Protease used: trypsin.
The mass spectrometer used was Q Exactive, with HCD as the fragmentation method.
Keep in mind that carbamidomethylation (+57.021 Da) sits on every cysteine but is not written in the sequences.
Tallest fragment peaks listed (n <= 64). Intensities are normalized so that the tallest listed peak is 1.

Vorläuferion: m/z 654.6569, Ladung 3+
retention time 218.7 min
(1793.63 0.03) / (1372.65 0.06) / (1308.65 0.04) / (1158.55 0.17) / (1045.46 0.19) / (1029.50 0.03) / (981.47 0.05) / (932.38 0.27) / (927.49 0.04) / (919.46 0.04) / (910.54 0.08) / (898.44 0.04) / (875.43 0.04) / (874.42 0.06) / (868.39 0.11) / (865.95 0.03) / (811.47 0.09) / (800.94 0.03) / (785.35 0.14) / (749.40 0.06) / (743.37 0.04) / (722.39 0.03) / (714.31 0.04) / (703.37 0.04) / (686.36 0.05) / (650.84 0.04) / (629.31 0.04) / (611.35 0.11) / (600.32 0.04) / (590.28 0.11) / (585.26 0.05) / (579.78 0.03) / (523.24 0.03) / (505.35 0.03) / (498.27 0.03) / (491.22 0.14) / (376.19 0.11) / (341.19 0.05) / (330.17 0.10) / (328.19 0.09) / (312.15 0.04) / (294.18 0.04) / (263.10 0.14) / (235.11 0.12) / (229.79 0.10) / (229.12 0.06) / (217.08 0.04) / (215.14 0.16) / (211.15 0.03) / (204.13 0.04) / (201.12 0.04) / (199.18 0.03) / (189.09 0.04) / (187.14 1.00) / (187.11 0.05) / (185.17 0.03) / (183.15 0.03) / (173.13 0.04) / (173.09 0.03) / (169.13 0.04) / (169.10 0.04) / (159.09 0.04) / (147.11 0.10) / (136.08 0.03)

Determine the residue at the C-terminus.
The residue is lysine (K).

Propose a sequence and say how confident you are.
TLDFIDVLLM(ox)AEDEHGK
Estimated confidence: confident, 99%
Close rivals: none

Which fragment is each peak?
[(147.11, "y1"), (187.11, "y2-NH3"), (187.14, "a2"), (201.12, "int(LD-CO)"), (204.13, "y2"), (215.14, "b2"), (229.12, "int(LD)"), (235.11, "int(DF-CO)"), (263.10, "int(DF)"), (312.15, "b3-H2O"), (328.19, "int(IDV)"), (330.17, "b3"), (341.19, "y3"), (376.19, "int(LDF)"), (491.22, "int(DFID)"), (523.24, "y9++"), (579.78, "y10++"), (585.26, "y5"), (629.31, "y11++"), (714.31, "y6"), (743.37, "y13++"), (785.35, "y7"), (868.39, "y8-CH4SO"), (874.42, "y15++"), (932.38, "y8"), (981.47, "y9-CH4SO"), (1045.46, "y9"), (1158.55, "y10"), (1308.65, "y12-CH4SO"), (1372.65, "y12")]

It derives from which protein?
Cytochrome P450 CYP4F13 (Cyp4f13, Q99N19), residues 294 to 310.

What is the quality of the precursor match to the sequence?
The theoretical value, m/z 654.6557, yields a relative error of +1.9 ppm.

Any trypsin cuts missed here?
No missed cleavages.

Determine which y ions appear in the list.
y1, y2, y3, y5, y6, y7, y8, y9, y10, y11, y12, y13 and y15.